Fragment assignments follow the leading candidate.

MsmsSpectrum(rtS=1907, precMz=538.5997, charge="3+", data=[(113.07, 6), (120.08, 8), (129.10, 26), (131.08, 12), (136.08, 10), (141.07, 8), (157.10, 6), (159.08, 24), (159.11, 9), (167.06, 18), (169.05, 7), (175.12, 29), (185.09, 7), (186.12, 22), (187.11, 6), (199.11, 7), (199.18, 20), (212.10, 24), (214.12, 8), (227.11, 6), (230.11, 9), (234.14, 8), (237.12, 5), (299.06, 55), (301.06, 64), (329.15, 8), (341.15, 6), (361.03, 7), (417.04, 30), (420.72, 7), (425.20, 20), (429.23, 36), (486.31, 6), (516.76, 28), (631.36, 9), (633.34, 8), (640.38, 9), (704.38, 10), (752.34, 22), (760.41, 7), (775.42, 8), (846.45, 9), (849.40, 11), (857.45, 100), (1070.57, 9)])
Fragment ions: y7+ = 857.45, y7++ = 429.23, y1+ = 175.12, b2+ = 159.08, a2+ = 131.08, y9+ = 1070.57, y5+ = 631.36, b2-H2O+ = 141.07, int(NDV) = 329.15, y6+ = 760.41, y7-NH3++ = 420.72, int(PEN) = 341.15
Peptide call: GTGNDVNVPENDVKR (90%)
Molecular formula: C65H108N22O26
Calculated mass: 1612.7805 Da
Precursor mass error: -2.0 ppm
Backbone bonds with an ion: 6 of 14
Protein's organism: Solanum lycopersicum
Neutral mass: 1612.777 Da
Residues the ladder does not order: G1-T2, G3-V6, N7-V8, N11-K14

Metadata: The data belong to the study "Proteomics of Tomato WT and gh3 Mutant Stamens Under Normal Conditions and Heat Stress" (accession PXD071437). This sample is of Solanum lycopersicum origin. Proteomes of tomato Micro-Tom wild type and gh3 mutant stamens are compared. Stamens from 10 mm buds were sampled under normal conditions and after 5 days of heat stress. The design tests genotype and heat effects. Sample conditions: strain: Micro-Tom; material: stamens from 10 mm floral buds. The digesting enzyme was trypsin. Spectra from Q Exactive.